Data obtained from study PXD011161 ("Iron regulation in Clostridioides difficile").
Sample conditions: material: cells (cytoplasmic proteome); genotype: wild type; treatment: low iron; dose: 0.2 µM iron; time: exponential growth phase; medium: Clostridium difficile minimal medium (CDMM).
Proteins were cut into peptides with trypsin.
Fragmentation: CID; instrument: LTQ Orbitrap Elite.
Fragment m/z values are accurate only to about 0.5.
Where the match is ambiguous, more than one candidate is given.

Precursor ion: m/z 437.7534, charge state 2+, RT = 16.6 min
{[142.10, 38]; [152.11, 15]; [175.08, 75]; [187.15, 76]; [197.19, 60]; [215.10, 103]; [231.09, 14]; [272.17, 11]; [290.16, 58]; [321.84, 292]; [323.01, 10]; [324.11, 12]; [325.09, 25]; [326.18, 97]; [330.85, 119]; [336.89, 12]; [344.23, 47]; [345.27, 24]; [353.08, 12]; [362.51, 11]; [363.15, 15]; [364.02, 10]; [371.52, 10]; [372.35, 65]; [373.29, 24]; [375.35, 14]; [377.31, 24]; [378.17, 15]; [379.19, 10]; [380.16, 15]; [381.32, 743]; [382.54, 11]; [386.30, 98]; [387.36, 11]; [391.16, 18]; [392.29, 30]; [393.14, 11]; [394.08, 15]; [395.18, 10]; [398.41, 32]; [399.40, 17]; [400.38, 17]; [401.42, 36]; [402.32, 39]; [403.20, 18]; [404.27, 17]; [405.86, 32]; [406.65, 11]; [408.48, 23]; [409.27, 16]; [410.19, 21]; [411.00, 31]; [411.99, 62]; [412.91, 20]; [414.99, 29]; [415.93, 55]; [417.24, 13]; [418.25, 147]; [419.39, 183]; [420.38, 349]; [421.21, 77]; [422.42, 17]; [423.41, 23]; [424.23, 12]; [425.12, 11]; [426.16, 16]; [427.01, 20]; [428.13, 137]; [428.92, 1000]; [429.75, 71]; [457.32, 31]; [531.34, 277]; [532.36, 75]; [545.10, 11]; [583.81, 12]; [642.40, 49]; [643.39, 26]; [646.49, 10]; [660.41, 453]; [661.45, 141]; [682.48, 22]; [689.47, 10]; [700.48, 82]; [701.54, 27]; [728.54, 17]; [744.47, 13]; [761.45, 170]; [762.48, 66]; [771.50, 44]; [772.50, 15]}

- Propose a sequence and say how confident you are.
  ITELKDR
Confidence: secure
Next best: none in contention

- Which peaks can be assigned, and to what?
  428.92 [precursor-H2O^2+]; 381.32 [y6^2+]; 660.41 [y5]; 321.84 [y5-H2O^2+]; 531.34 [y4]; 761.45 [y6]; 418.25 [y3]; 661.45 [y5 iso1]; 330.85 [y5^2+]; 215.10 [b2]; 326.18 [b3-H2O]; 700.48 [b6]; 187.15 [a2]; 175.08 [y1]; 532.36 [y4 iso1]; 762.48 [y6 iso1]; 197.19 [b2-H2O]; 290.16 [y2]; 642.40 [y5-H2O]; 344.23 [b3]; 457.32 [b4]; 701.54 [b6 iso1]; 682.48 [b6-H2O]

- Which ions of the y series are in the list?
  y1, y2, y3, y4, y5 and y6.